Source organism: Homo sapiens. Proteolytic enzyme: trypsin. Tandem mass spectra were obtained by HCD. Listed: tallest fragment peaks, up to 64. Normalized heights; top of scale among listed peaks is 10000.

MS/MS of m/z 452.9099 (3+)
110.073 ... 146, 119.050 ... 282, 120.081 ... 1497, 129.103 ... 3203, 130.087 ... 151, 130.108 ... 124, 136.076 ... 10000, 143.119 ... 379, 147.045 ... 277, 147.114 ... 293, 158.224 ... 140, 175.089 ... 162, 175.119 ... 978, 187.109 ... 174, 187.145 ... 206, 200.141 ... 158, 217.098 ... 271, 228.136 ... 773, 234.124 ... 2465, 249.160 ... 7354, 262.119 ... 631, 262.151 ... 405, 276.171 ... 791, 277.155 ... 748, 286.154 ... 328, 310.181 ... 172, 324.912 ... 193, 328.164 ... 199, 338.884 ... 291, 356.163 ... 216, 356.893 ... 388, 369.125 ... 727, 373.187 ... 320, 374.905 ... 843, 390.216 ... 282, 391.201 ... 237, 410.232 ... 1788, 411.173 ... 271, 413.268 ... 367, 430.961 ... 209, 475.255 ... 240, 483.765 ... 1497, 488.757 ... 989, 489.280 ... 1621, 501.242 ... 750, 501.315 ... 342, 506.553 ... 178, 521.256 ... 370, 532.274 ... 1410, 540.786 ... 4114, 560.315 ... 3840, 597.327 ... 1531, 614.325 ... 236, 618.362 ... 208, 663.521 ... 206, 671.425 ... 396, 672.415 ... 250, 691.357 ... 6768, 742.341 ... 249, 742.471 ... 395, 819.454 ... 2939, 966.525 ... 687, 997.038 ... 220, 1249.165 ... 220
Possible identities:
* YINFKMANLSR (99%)
Monoisotopic mass: 1355.7020 Da
Explained intensity: 78%
Backbone bonds with an ion: 9 of 10
Protein match: BTB/POZ domain-containing protein KCTD9 (KCTD9, Q7L273)
Precursor neutral mass: 1355.708 Da
Order taken from the database: N8-L9
Fragment annotation: {"y1+": 175.119, "y2+": 262.151, "y4+": 489.280, "y5+": 560.315, "y6+": 691.357, "y7+": 819.454, "y7++": 410.232, "y8+": 966.525, "y8++": 483.765, "y9++": 540.786, "y10++": 597.327, "b2+": 277.155, "b3+": 391.201, "y8-NH3++": 475.255, "y9-NH3++": 532.274, "b3-H2O+": 373.187, "a2+": 249.160, "int IN-CO": 200.141, "int IN": 228.136, "int NF-CO": 234.124, "int NF": 262.119, "int FK": 276.171, "int NFK": 390.216, "int NFKM": 521.256, "imm(F)": 120.081, "imm(Y)": 136.076}